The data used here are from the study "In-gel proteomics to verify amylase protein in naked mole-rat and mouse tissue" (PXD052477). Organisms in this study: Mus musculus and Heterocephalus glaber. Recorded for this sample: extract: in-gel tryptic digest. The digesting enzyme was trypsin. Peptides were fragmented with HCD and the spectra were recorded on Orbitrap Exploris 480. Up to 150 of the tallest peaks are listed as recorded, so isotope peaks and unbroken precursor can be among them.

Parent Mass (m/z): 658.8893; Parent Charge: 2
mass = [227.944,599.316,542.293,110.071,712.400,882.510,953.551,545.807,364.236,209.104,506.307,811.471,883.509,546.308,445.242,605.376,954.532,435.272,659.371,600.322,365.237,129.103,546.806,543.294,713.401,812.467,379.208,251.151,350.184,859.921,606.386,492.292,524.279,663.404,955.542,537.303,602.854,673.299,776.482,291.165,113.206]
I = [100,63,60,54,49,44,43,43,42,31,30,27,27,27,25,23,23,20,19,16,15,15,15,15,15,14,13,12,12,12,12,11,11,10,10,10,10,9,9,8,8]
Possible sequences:
- LLHAAVLGPPGSGK [99%]
Calculated mass: 1315.7612 Da; Precursor mass error: +2.1 ppm; Intensity explained: 74%; Bond coverage: 9 of 13; Protein match: Adenylate kinase 4, mitochondrial (Ak4, A0AAX6P1G5); Precursor neutral mass: 1315.764 Da
Fragment ions:
110.07  H immonium
129.10  y1-H2O
209.10  int HA
251.15  int LH
291.17  y3
364.24  b3
365.24  b3 isotope
379.21  int HAAV
435.27  b4
445.24  y5
506.31  b5
524.28  y6-H2O
542.29  y6
543.29  y6 isotope
545.81  y12^2
546.31  y12^2 isotope
546.81  y12^2 2nd isotope
599.32  y7
600.32  y7 isotope
605.38  b6
712.40  y8
713.40  y8 isotope
811.47  y9
882.51  y10
883.51  y10 isotope
953.55  y11